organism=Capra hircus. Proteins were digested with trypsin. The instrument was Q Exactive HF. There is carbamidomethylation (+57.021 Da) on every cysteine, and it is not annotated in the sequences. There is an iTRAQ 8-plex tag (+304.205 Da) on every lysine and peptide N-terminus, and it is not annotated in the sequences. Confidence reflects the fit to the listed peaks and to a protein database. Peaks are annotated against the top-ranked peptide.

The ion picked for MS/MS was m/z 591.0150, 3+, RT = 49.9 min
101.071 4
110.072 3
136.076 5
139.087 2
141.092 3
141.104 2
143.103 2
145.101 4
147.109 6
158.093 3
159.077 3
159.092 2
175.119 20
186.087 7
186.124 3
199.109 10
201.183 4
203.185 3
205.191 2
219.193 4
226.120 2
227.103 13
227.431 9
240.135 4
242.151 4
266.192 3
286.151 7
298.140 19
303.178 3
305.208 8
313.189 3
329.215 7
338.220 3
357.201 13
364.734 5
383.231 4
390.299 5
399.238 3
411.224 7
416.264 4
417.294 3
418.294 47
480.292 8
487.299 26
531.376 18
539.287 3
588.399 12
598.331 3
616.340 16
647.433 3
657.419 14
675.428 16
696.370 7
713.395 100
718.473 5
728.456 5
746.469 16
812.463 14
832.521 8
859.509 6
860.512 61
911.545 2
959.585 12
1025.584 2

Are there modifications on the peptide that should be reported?
Negative.

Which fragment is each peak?
175.119  y1
303.178  y2
416.264  y3
487.299  y4
616.340  y5
713.395  y6
357.201  y6²⁺
812.463  y7
911.545  y8
1025.584  y9
418.294  b1
531.376  b2
588.399  b3
675.428  b4
746.469  b5
860.512  b6
959.585  b7
158.093  y1-NH3
286.151  y2-NH3
399.238  y3-NH3
598.331  y5-H2O
696.370  y6-NH3
657.419  b4-H2O
728.456  b5-H2O
390.299  a1
718.473  a5
832.521  a6
159.077  int. SA
186.087  int. AN
199.109  int. PE-CO
227.103  int. PE
242.151  int. LQ
298.140  int. PEA
313.189  int. NVV
411.224  int. PEAL
101.071  imm Q

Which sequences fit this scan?
LLGSANVVPEALQR
Estimated confidence: 0.99

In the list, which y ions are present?
y1, y2, y3, y4, y5, y6, y7, y8 and y9.

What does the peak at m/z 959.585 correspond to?
m/z 959.585 is assigned as b7, that is, the first 7 residues (LLGSANV), charge 1+.